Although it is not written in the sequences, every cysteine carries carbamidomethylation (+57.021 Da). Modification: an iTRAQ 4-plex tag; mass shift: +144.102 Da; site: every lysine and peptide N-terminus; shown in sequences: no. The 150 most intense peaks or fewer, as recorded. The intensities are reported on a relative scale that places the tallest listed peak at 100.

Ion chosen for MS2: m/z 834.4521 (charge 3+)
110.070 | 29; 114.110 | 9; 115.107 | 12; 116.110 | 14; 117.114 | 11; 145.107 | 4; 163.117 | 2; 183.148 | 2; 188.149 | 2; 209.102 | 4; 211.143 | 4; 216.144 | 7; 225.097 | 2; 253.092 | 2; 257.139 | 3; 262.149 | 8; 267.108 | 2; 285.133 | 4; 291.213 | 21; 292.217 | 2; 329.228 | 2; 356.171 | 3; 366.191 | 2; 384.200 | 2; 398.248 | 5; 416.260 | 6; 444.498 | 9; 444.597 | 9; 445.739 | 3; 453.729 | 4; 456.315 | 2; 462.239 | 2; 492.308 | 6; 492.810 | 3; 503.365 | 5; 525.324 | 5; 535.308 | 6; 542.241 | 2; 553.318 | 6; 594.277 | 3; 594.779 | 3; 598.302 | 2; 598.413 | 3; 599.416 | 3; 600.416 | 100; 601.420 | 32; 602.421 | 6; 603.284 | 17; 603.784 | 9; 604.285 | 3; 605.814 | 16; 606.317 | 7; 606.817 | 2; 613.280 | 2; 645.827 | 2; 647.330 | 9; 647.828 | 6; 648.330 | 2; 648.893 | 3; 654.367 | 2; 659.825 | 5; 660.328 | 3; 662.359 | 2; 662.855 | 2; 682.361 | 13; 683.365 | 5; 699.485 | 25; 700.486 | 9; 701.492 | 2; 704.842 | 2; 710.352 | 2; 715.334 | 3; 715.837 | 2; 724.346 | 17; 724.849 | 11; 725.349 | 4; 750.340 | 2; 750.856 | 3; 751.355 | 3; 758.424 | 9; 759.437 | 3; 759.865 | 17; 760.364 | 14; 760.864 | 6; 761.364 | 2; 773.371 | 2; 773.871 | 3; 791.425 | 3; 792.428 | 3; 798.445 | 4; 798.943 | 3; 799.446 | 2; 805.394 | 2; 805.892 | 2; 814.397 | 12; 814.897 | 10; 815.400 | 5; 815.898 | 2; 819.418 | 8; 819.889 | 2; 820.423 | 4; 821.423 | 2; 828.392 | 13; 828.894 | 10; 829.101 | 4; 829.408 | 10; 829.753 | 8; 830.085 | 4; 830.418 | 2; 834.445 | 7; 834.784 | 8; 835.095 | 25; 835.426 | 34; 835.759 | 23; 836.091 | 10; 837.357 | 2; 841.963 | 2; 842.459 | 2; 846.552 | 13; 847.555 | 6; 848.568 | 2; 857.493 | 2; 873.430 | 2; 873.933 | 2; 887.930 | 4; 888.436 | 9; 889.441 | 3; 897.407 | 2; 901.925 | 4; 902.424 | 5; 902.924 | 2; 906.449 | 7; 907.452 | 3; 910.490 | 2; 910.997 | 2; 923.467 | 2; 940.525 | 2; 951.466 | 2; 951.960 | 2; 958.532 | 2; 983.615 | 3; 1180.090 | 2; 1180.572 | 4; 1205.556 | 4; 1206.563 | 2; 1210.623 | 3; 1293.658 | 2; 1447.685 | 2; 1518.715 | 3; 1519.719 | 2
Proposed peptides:
* AISHEHSPSDLEAHFVPLVK (prob. 99%)
Modifications: only the fixed ones | Formula: C108[13C]6H177N29[15N]2O32 | Bonds covered: 16 of 19 | Protein: Serine/threonine-protein phosphatase 2A 65 kDa regulatory subunit A alpha isoform (PPP2R1A, P30153) | Residues: 114-133 | Species: Homo sapiens | Observed mass: 2500.334 Da | Order taken from the database: P8-D10, L18-V19
Explained peaks:
- 110.07: immonium H
- 114.11: tag reporter
- 115.11: tag reporter
- 116.11: tag reporter
- 117.11: tag reporter
- 145.11: tag ion
- 183.15: internal-PL-CO
- 188.15: a1
- 209.10: internal-AH
- 211.14: internal-PL
- 216.14: b1
- 225.10: internal-SH
- 257.14: internal-HF-CO
- 267.11: internal-HE
- 285.13: internal-HF
- 291.21: y1
- 292.22: y1 iso1
- 329.23: b2
- 356.17: internal-AHF
- 384.20: internal-HFV
- 398.25: b3-H2O
- 416.26: b3
- 453.73: b7++
- 492.31: y7++
- 492.81: y7++ iso1
- 503.37: y3
- 525.32: a4
- 535.31: b4-H2O
- 542.24: internal-PSDLE
- 553.32: b4
- 594.28: b10-H2O++
- 594.78: b10-H2O++ iso1
- 600.42: y4
- 601.42: y4 iso1
- 602.42: y4 iso2
- 603.28: b10++
- 603.78: b10++ iso1
- 604.29: b10++ iso2
- 613.28: internal-PSDLEA
- 648.89: y10++
- 654.37: a5
- 659.83: b11++
- 660.33: b11++ iso1
- 682.36: b5
- 683.37: b5 iso1
- 699.49: y5
- 700.49: y5 iso1
- 701.49: y5 iso2
- 715.33: b12-H2O++
- 715.84: b12-H2O++ iso1
- 724.35: b12++
- 724.85: b12++ iso1
- 725.35: b12++ iso2
- 750.86: b13-H2O++
- 751.36: b13-H2O++ iso1
- 759.87: b13++
- 760.36: b13++ iso1
- 760.86: b13++ iso2
- 761.36: b13++ iso3
- 791.43: a6
- 792.43: a6 iso1
- 798.45: y13++
- 798.94: y13++ iso1
- 799.45: y13++ iso2
- 819.42: b6
- 820.42: b6 iso1
- 821.42: b6 iso2
- 828.39: b14++
- 828.89: b14++ iso1
- 834.45: p+++
- 834.78: p+++ iso1
- 841.96: y14++
- 842.46: y14++ iso1
- 846.55: y6
- 847.56: y6 iso1
- 888.44: b7-H2O
- 889.44: b7-H2O iso1
- 901.93: b15++
- 902.42: b15++ iso1
- 902.92: b15++ iso2
- 906.45: b7
- 907.45: b7 iso1
- 910.49: y15++
- 911.00: y15++ iso1
- 951.47: b16++
- 951.96: b16++ iso1
- 983.62: y7
- 1205.56: b10
- 1206.56: b10 iso1
- 1447.69: b12
- 1518.72: b13
- 1519.72: b13 iso1

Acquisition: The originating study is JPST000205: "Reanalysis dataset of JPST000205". The origin of the sample is Homo sapiens. Experimental condition: strain: HCT116; material: cells; health: colorectal cancer; itraq mix: metastatic clone (116, 117) vs non-metastatic parent clone (114, 115). The digesting enzyme was trypsin. Instrument used: LTQ Orbitrap Velos.